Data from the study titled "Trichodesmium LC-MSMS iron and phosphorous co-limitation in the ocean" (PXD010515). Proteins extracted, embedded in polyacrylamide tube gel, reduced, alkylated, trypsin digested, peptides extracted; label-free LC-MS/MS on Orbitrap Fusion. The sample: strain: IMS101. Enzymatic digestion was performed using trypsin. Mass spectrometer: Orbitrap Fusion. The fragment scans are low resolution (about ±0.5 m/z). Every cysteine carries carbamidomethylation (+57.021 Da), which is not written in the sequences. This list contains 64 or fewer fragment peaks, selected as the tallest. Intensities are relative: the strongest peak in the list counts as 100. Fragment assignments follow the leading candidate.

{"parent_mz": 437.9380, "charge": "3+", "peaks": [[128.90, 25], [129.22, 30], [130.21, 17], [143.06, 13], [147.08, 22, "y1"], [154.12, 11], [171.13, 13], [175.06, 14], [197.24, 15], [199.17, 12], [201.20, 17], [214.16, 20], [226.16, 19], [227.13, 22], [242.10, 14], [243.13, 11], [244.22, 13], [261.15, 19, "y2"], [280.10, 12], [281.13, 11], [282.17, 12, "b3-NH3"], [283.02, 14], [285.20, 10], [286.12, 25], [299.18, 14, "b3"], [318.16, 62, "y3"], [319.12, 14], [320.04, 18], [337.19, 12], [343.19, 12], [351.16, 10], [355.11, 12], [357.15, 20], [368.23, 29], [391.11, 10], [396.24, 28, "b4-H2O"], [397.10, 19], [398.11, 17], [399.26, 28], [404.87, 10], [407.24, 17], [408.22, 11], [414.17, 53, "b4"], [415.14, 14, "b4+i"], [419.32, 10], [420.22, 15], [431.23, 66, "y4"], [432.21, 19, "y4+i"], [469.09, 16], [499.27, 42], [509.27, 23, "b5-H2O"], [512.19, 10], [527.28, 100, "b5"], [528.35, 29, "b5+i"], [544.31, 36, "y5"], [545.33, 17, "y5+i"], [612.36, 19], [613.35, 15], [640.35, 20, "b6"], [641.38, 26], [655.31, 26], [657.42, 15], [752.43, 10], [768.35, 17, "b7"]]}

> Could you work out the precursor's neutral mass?
Take the m/z, subtract 1.00728, multiply what remains by 3, and you get 1310.792 Da.

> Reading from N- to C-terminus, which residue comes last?
Lysine, written K.

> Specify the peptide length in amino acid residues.
It has 12 residues.

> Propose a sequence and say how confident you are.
{"KGLDLLQIIGNK": "99%"}

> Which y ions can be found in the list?
y1, y2, y3, y4 and y5.